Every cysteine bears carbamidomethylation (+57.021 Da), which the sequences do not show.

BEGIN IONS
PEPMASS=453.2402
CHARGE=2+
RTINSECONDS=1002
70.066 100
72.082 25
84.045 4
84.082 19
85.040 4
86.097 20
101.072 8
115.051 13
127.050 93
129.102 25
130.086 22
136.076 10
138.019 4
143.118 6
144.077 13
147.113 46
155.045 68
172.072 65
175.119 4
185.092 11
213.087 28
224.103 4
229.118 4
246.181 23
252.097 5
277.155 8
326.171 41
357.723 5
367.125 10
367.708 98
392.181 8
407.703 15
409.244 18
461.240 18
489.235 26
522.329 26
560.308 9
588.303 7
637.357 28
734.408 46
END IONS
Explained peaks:
y1 +K 147.113
y2 +V 246.181
y3 +Y 409.244
y4 +L 522.329
y5 +D 637.357
y6 +P 734.408
y6 2+ 367.708
b2 +GN 172.072
y1-H2O 129.102
y1-NH3 130.086
b2-NH3 155.045
b3-NH3 252.097
b4-NH3 367.125
a2 144.077
PD-CO internal 185.092
PD internal 213.087
DL internal 229.118
LY internal 277.155
PDL internal 326.171
DLY internal 392.181
PDLY internal 489.235
PDLYV internal 588.303
immonium P 70.066
immonium V 72.082
immonium K-NH3 84.082
immonium L/I 86.097
immonium Y 136.076
Potential peptides:
* GNPDLYVK (almost certain, 99%)
Modifications: none; Calculated monoisotopic mass: 904.4654 Da; Matched intensity: 81%; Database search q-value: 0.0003; Source protein: Matrix-associated zinc metalloprotease FibA (fibA, Q1CZD2); Location: 678-685

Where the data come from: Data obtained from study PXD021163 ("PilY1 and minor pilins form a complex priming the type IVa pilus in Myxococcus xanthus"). The sample is from Myxococcus xanthus DK 1622. Protease used: trypsin. Which instrument? Q Exactive.